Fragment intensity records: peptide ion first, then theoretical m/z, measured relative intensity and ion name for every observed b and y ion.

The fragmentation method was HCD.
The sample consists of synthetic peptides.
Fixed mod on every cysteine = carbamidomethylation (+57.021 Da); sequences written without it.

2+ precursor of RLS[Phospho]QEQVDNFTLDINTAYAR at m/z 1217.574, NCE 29
1) (175.119, 230) [y1]
2) (246.156, 110) [y2]
3) (270.192, 400) [b2]
4) (409.219, 140) [y3]
5) (480.257, 120) [y4]
6) (694.292, 240) [b5]
7) (695.347, 170) [y6]
8) (808.431, 999) [y7]
9) (822.351, 100) [b6]
10) (921.419, 240) [b7]
11) (923.458, 160) [y8]
12) (1036.446, 430) [b8]
13) (1137.590, 120) [y10]
14) (1398.701, 629) [y12]
15) (1511.689, 180) [b12]
16) (1513.728, 210) [y13]
17) (1740.855, 110) [y15]

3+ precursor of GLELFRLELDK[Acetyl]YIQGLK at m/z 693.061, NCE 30
1) (147.113, 150) [y1]
2) (171.113, 589) [b2]
3) (260.197, 40) [y2]
4) (300.155, 270) [b3]
5) (317.218, 240) [y3]
6) (413.239, 30) [b4]
7) (445.277, 200) [y4]
8) (446.269, 80) [y7(2+)]
9) (479.771, 10) [b8(2+)]
10) (503.782, 20) [y8(2+)]
11) (558.361, 230) [y5]
12) (560.308, 40) [b5]
13) (678.880, 30) [b11(2+)]
14) (716.409, 40) [b6]
15) (721.424, 350) [y6]
16) (759.438, 160) [y12(2+)]
17) (829.493, 40) [b7]
18) (832.972, 659) [y13(2+)]
19) (889.514, 749) [y14(2+)]
20) (891.530, 180) [y7]
21) (954.035, 999) [y15(2+)]
22) (958.536, 150) [b8]
23) (1006.557, 160) [y8]
24) (1071.620, 60) [b9]
25) (1119.641, 80) [y9]
26) (1186.647, 90) [b10]
27) (1248.683, 10) [y10]
28) (1356.752, 30) [b11]
29) (1519.816, 10) [b12]

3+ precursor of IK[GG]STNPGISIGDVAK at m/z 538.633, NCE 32
1) (147.113, 60) [y1]
2) (218.150, 130) [y2]
3) (317.218, 120) [y3]
4) (329.680, 50) [b5(2+)]
5) (356.229, 60) [b2]
6) (378.206, 50) [b6(2+)]
7) (401.737, 40) [y8(2+)]
8) (406.717, 90) [b7(2+)]
9) (432.245, 40) [y4]
10) (443.261, 20) [b3]
11) (478.774, 140) [y10(2+)]
12) (489.267, 460) [y5]
13) (506.775, 10) [b9(2+)]
14) (544.309, 40) [b4]
15) (602.351, 240) [y6]
16) (658.352, 639) [b5]
17) (689.383, 999) [y7]
18) (802.467, 310) [y8]
19) (812.426, 440) [b7]
20) (859.488, 140) [y9]
21) (925.510, 20) [b8]
22) (956.541, 40) [y10]

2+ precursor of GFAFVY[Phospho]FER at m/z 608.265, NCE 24
1) (175.119, 60) [y1]
2) (205.097, 609) [b2]
3) (276.134, 679) [b3]
4) (304.162, 60) [y2]
5) (397.168, 130) [y5(2+)]
6) (423.203, 180) [b4]
7) (451.230, 120) [y3]
8) (470.702, 749) [y6(2+)]
9) (506.220, 400) [y7(2+)]
10) (522.271, 90) [b5]
11) (579.755, 40) [y8(2+)]
12) (694.260, 899) [y4]
13) (765.301, 20) [b6]
14) (793.328, 999) [y5]
15) (940.396, 879) [y6]
16) (1011.434, 519) [y7]
17) (1041.412, 10) [b8]

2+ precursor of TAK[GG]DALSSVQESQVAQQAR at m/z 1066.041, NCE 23
1) (175.119, 240) [y1]
2) (246.156, 200) [y2]
3) (374.215, 300) [y3]
4) (415.230, 210) [b3]
5) (502.273, 380) [y4]
6) (530.257, 300) [b4]
7) (573.310, 809) [y5]
8) (601.294, 260) [b5]
9) (672.379, 290) [y6]
10) (714.378, 819) [b6]
11) (800.437, 220) [y7]
12) (801.410, 490) [b7]
13) (887.469, 549) [y8]
14) (888.442, 310) [b8]
15) (979.998, 440) [y17(2+)]
16) (987.511, 529) [b9]
17) (1016.512, 480) [y9]
18) (1115.569, 260) [b10]
19) (1144.571, 999) [y10]
20) (1243.639, 390) [y11]
21) (1244.612, 460) [b11]
22) (1330.671, 549) [y12]
23) (1331.644, 360) [b12]
24) (1417.703, 959) [y13]
25) (1459.702, 120) [b13]
26) (1530.787, 250) [y14]
27) (1558.771, 300) [b14]
28) (1601.824, 250) [y15]
29) (1629.808, 160) [b15]
30) (1716.851, 120) [y16]

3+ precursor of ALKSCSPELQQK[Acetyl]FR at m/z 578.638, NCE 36
1) (175.119, 240) [y1]
2) (185.128, 90) [b2]
3) (246.650, 10) [y3(2+)]
4) (313.223, 30) [b3]
5) (322.187, 340) [y2]
6) (324.163, 30) [b6(2+)]
7) (372.689, 10) [b7(2+)]
8) (374.709, 10) [y5(2+)]
9) (400.255, 70) [b4]
10) (437.210, 30) [b8(2+)]
11) (492.293, 440) [y3]
12) (544.298, 50) [y8(2+)]
13) (560.286, 90) [b5]
14) (620.352, 999) [y4]
15) (647.318, 320) [b6]
16) (744.371, 10) [b7]
17) (748.410, 809) [y5]
18) (775.393, 30) [y12(2+)]
19) (861.494, 430) [y6]
20) (873.413, 320) [b8]
21) (986.498, 60) [b9]
22) (990.537, 100) [y7]
23) (1087.589, 80) [y8]
24) (1174.621, 10) [y9]
25) (1421.684, 10) [y11]

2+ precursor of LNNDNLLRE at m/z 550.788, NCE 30
1) (148.060, 60) [y1]
2) (228.134, 490) [b2]
3) (304.162, 460) [y2]
4) (342.177, 40) [b3]
5) (417.246, 470) [y3]
6) (437.225, 50) [y7(2+)]
7) (457.204, 60) [b4]
8) (494.246, 80) [y8(2+)]
9) (530.330, 260) [y4]
10) (571.247, 30) [b5]
11) (644.373, 410) [y5]
12) (759.400, 370) [y6]
13) (873.442, 999) [y7]
14) (987.485, 420) [y8]